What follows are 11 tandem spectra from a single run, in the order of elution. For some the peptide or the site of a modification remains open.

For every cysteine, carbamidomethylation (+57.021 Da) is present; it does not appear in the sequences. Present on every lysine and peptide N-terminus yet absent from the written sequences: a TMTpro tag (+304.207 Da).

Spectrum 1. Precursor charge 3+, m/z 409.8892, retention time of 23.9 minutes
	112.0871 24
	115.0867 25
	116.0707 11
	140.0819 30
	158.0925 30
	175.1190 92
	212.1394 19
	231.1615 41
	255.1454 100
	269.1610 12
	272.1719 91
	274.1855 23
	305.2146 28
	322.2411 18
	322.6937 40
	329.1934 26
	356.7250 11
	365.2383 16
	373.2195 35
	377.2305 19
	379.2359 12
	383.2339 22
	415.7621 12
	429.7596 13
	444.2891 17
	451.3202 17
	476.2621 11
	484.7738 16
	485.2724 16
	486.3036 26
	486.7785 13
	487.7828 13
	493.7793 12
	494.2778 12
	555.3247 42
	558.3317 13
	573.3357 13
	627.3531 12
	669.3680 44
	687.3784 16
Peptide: RNS(ph)LTPR
How sure: confident
Peaks accounted for: y2-NH3 (255.1454), y1 (175.1190), y2 (272.1719), y6-H3PO4 (669.3680), y5-H3PO4 (555.3247), b1 2+ (231.1615), b3-H3PO4 2+ (322.6937), y3 (373.2195), y1-NH3 (158.0925), cleaved tag (305.2146), y4 (486.3036), Imm-R-NH3 (112.0871), prec-H3PO4 3+ (377.2305), b2-NH3 (558.3317), b5-H3PO4 2+ (429.7596), b4-H3PO4 2+ (379.2359)

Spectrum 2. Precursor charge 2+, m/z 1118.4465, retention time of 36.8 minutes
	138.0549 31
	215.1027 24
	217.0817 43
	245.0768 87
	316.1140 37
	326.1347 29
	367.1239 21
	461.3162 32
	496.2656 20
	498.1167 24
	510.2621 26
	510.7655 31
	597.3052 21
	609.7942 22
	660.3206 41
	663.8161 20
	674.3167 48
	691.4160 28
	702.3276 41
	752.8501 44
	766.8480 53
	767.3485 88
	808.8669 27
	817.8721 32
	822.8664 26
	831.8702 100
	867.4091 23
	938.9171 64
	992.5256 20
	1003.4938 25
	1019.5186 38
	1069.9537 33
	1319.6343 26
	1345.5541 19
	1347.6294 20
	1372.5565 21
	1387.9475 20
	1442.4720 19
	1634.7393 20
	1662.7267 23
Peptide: RGGGSGGGEES(ph)EGEEVDED
How sure: tentative
Peaks accounted for: b14-H3PO4 2+ isotope (767.3485), y2-H2O (245.0768), b14-H3PO4 2+ (766.8480), b13-H3PO4 2+ (702.3276), b9 (1019.5186), int GEE (316.1140), b1 (461.3162), b9 2+ isotope (510.7655), b9 2+ (510.2621), y13-H2O (1442.4720)

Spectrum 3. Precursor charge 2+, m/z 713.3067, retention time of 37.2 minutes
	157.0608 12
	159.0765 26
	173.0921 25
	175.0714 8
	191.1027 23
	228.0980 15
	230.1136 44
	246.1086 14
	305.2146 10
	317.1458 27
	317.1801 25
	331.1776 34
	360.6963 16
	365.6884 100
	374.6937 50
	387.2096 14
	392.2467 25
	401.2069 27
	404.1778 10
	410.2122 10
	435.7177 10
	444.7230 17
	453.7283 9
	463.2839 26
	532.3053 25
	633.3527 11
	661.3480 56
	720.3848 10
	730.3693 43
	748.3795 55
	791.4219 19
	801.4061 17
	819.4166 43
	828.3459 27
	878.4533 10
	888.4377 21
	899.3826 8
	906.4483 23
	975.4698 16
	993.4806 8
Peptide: SAS(ph)ESASSSGTA
How sure: confident
Peaks accounted for: b4-H3PO4 (661.3480), b5-H3PO4 (748.3795), y3-H2O (230.1136), b6-H3PO4 (819.4166), b5-H2O (828.3459), y4-H2O (317.1458), int SA (159.0765), b2 (463.2839), b1 (392.2467), y2-H2O (173.0921), b3-H3PO4 (532.3053), b7-H3PO4 (906.4483), y2 (191.1027), int SAS-H2O (228.0980), int SAS (246.1086), int SS-H2O (157.0608), cleaved tag (305.2146), y5-H2O (404.1778), int SS (175.0714), b8-H3PO4 (993.4806), b6-H2O (899.3826)

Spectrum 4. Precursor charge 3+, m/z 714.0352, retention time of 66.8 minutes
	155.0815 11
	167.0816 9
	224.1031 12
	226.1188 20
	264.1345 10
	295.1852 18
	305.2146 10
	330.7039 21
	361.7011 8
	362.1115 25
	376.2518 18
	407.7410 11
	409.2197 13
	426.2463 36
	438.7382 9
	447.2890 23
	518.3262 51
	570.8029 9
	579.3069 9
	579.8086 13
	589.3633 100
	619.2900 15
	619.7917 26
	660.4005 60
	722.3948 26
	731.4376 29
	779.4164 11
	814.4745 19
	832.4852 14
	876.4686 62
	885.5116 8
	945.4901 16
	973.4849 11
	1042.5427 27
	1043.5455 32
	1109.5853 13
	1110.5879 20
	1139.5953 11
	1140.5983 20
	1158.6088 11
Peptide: AAAAAATAPPS(ph)PGPAQPGPR
How sure: confident
Peaks accounted for: b4 (589.3633), y9 (876.4686), b5 (660.4005), b3 (518.3262), y4 (426.2463), y11-H3PO4 isotope (1043.5455), b6 (731.4376), y11-H3PO4 (1042.5427), y7 (722.3948), int PPS(ph) (362.1115), b2 (447.2890), int QP (226.1188), b7-H2O (814.4745), b1 (376.2518), y10-H3PO4 (945.4901), y12 2+ (619.2900), b7 (832.4852), y4-NH3 (409.2197), int PG (155.0815), y12-H3PO4 (1139.5953), y8 (779.4164), cleaved tag (305.2146), y9 2+ (438.7382), b8-H2O (885.5116), y7 2+ (361.7011)

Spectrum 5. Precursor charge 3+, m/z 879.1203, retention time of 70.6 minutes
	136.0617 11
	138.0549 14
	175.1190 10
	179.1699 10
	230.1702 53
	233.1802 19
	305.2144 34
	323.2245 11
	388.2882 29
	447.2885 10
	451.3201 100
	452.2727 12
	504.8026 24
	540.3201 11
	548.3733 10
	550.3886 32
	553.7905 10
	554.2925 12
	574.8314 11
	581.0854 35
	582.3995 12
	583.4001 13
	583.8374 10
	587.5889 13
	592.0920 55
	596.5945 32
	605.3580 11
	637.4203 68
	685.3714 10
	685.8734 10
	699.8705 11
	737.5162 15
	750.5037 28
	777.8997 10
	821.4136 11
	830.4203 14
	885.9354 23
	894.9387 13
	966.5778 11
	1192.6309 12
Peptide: KSS(ph)DASACSSSEISVK
How sure: leaning
Competing matches: KS(ph)SDASACSSSEISVK (doubtful)
Peaks accounted for under the best match: y1 (451.3201), y3 (637.4203), cleaved tag (305.2144), y2 (550.3886), y4 (750.5037), b4-H3PO4 2+ (504.8026), b1 (737.5162), b4 2+ isotope (554.2925), b5-H3PO4 2+ (540.3201), y6 (966.5778), b6-H3PO4 2+ (583.8374), b4 2+ (553.7905), b3-H3PO4 2+ (447.2885)

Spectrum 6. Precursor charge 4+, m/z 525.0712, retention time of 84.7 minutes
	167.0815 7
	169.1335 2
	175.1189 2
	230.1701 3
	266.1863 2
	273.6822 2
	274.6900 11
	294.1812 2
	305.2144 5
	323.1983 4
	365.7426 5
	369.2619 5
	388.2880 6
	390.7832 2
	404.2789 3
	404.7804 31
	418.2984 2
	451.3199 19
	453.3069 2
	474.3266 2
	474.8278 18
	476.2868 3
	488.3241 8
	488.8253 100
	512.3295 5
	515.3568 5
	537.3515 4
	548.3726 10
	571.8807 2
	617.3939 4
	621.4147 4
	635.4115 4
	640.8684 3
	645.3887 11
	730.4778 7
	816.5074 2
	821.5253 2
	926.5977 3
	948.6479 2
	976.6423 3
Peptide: KAPAPPVLS(ph)PK
How sure: confident
Peaks accounted for: b4 2+ (488.8253), b2 2+ (404.7804), y1 (451.3199), y2 2+ (274.6900), y2 (548.3726), y4-H3PO4 (730.4778), cleaved tag (305.2144), y7-H3PO4 2+ (512.3295), y4-H3PO4 2+ (365.7426), b1 2+ (369.2619), b7 2+ (635.4115), b5 2+ (537.3515), y3-H3PO4 (617.3939), b4 (976.6423), y6-H3PO4 (926.5977), int PPV (294.1812), b3 2+ (453.3069), a4 (948.6479)

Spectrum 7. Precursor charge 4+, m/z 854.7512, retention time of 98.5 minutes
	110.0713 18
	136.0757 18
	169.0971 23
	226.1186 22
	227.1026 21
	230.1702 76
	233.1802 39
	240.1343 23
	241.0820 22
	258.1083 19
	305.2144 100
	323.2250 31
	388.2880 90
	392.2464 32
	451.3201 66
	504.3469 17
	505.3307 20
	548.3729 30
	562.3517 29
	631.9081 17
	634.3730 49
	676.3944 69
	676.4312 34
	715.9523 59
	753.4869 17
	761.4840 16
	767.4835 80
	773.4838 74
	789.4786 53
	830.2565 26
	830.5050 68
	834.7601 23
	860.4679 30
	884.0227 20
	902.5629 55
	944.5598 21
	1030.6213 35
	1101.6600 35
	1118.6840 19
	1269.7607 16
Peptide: SLGNILQAKPTSS(ph)PAKGPPQK
How sure: leaning
Competing matches: SLGNILQAKPTS(ph)SPAKGPPQK (doubtful); SLGNILQAKPT(ph)SSPAKGPPQK (doubtful)
Peaks accounted for under the best match: cleaved tag (305.2144), b9 2+ (767.4835), y4 (773.4838), b4 (676.3944), y5 (830.5050), y1 (451.3201), y8 2+ (715.9523), b6 (902.5629), b5 (789.4786), b7 (1030.6213), b8 (1101.6600), y3 (676.4312), b1 (392.2464), b3 (562.3517), prec-H3PO4 4+ (830.2565), int PA (169.0971), int PQ (226.1186), b13-H3PO4 2+ (944.5598), b2 (505.3307), y6 2+ (631.9081), int AK (504.3469), a5 (761.4840)

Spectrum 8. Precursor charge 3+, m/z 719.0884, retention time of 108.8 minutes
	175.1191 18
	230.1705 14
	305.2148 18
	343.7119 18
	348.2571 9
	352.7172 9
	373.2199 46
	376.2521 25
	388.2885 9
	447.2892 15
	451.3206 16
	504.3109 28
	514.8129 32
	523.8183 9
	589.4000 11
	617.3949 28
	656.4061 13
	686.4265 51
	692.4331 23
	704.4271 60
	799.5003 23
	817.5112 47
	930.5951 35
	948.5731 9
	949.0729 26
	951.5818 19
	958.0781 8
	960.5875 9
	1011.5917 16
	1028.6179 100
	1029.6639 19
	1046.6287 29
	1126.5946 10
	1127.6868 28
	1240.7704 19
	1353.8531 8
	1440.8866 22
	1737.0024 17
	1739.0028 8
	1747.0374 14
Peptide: AAGISLIVPGKS(ph)PTR
How sure: confident
Peaks accounted for: y7-H3PO4 (1028.6179), b5 (704.4271), prec-H3PO4 3+ (686.4265), b6 (817.5112), y3 (373.2199), b7 (930.5951), y7-H3PO4 2+ (514.8129), b4 (617.3949), b3 (504.3109), y8-H3PO4 (1127.6868), b1 (376.2521), b6-H2O (799.5003), y11-H3PO4 (1440.8866), y9-H3PO4 (1240.7704), b8 (1029.6639), y1 (175.1191), cleaved tag (305.2148), b2 (447.2892), a4 (589.4000), y7 (1126.5946), a1 (348.2571), y10-H3PO4 (1353.8531)

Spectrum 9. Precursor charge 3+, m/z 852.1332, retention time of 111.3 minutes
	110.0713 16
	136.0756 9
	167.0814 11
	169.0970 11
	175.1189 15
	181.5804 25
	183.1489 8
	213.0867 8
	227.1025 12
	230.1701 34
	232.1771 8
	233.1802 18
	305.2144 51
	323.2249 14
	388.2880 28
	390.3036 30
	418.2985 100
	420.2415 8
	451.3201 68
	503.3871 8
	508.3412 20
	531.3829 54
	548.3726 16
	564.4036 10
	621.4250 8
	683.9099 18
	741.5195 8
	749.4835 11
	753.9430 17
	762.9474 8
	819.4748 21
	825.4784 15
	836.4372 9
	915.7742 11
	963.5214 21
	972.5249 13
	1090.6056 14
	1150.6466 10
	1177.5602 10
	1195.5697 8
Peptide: LIPITGGNARS(ph)PEDQLGK
How sure: leaning
Competing matches: LIPIT(ph)GGNARSPEDQLGK (doubtful)
Peaks accounted for under the best match: b1 (418.2985), y1 (451.3201), b2 (531.3829), cleaved tag (305.2144), a1 (390.3036), prec-H3PO4 3+ (819.4748), y16-H3PO4 2+ (963.5214), y2 (508.3412), b11-H3PO4 2+ (683.9099), y7 (1090.6056), int PE (227.1025), y4 (749.4835), b4 (741.5195), a2 (503.3871), y3 (621.4250)

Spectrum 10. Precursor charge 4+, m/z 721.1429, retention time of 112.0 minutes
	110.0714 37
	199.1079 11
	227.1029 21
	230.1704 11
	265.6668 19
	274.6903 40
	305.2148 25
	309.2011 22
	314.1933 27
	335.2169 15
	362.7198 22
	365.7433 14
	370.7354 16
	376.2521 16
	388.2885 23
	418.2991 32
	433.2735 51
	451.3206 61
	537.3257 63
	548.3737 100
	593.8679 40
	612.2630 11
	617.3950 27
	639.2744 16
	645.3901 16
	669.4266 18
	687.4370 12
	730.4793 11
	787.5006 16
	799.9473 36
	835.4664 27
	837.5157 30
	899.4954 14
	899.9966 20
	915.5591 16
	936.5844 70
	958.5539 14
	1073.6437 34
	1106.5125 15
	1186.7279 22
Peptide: LLQAQGVEVPS(ph)KDS(ph)LPK
How sure: fairly confident
Peaks accounted for: y2 (548.3737), y1 (451.3206), y2 2+ (274.6903), b1 (418.2991), cleaved tag (305.2148), b6 (915.5591), y4-H3PO4 2+ (365.7433), b4 (730.4793)

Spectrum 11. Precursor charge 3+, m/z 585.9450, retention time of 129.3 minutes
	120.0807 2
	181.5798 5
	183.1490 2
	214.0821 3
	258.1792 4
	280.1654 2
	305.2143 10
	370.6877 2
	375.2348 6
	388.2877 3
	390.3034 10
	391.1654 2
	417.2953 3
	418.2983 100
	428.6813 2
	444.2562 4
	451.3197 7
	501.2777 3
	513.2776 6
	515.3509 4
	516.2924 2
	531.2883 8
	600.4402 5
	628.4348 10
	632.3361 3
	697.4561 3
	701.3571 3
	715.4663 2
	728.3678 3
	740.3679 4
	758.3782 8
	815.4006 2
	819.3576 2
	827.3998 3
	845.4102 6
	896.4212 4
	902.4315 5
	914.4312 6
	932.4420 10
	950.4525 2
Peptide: LPISSGS(ph)TSS(ph)SRI
How sure: tentative
Competing matches: LPISS(ph)GSTSS(ph)SRI (doubtful); LPISSGS(ph)TS(ph)SSRI (doubtful)
Peaks accounted for under the best match: b1 (418.2983), a1 (390.3034), b3 (628.4348), cleaved tag (305.2143), y5-H3PO4 (531.2883), y3 (375.2348), a3 (600.4402), y4-H3PO4 (444.2562), b2 (515.3509), y6-H3PO4 (632.3361), b4-H2O (697.4561), y8-H3PO4 2+ (428.6813), b4 (715.4663)

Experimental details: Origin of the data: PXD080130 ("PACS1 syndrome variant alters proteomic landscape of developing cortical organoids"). Origin (species): Homo sapiens. For digestion, trypsin was used. Instrument used: Orbitrap Fusion Lumos. Fragmentation used: HCD.